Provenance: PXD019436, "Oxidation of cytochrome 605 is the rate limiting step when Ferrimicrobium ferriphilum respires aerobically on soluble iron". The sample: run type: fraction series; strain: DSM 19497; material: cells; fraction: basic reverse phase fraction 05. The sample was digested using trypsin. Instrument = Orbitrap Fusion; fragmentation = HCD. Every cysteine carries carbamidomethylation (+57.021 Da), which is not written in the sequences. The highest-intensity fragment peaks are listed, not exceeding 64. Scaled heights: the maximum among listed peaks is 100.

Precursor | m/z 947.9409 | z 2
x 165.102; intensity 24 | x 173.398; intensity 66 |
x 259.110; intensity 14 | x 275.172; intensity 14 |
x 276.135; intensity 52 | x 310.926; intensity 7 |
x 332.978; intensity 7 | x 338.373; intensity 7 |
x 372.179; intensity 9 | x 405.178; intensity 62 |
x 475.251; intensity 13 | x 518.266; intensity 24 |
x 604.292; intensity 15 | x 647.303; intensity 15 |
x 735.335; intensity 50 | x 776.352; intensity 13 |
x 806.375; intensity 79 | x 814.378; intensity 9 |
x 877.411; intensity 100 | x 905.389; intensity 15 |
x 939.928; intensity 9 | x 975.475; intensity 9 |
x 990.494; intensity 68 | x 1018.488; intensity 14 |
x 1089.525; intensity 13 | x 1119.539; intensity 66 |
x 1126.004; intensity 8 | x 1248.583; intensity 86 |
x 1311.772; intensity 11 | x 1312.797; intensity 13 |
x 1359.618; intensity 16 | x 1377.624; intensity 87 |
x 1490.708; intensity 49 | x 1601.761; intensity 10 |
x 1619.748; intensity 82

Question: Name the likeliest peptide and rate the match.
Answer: FQELEEQ[Deamidated]LAAMEAEGAK, 99%

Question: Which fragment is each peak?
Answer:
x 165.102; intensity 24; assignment ? | x 173.398; intensity 66; assignment ? |
x 259.110; intensity 14; assignment b2-NH3+ | x 275.172; intensity 14; assignment y3+ |
x 276.135; intensity 52; assignment b2+ | x 310.926; intensity 7; assignment ? |
x 332.978; intensity 7; assignment ? | x 338.373; intensity 7; assignment ? |
x 372.179; intensity 9; assignment int. ELE | x 405.178; intensity 62; assignment b3+ |
x 475.251; intensity 13; assignment y5+ | x 518.266; intensity 24; assignment b4+ |
x 604.292; intensity 15; assignment y6+ | x 647.303; intensity 15; assignment b5+ |
x 735.335; intensity 50; assignment y7+ | x 776.352; intensity 13; assignment b6+ |
x 806.375; intensity 79; assignment y8+ | x 814.378; intensity 9; assignment ? |
x 877.411; intensity 100; assignment y9+ | x 905.389; intensity 15; assignment b7+ |
x 939.928; intensity 9; assignment ? | x 975.475; intensity 9; assignment ? |
x 990.494; intensity 68; assignment y10+ | x 1018.488; intensity 14; assignment b8+ |
x 1089.525; intensity 13; assignment b9+ | x 1119.539; intensity 66; assignment y11+ |
x 1126.004; intensity 8; assignment ? | x 1248.583; intensity 86; assignment y12+ |
x 1311.772; intensity 11; assignment ? | x 1312.797; intensity 13; assignment ? |
x 1359.618; intensity 16; assignment y13-H2O+ | x 1377.624; intensity 87; assignment y13+ |
x 1490.708; intensity 49; assignment y14+ | x 1601.761; intensity 10; assignment y15-H2O+ |
x 1619.748; intensity 82; assignment y15+

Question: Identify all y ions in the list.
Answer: y3, y5, y6, y7, y8, y9, y10, y11, y12, y13, y14 and y15.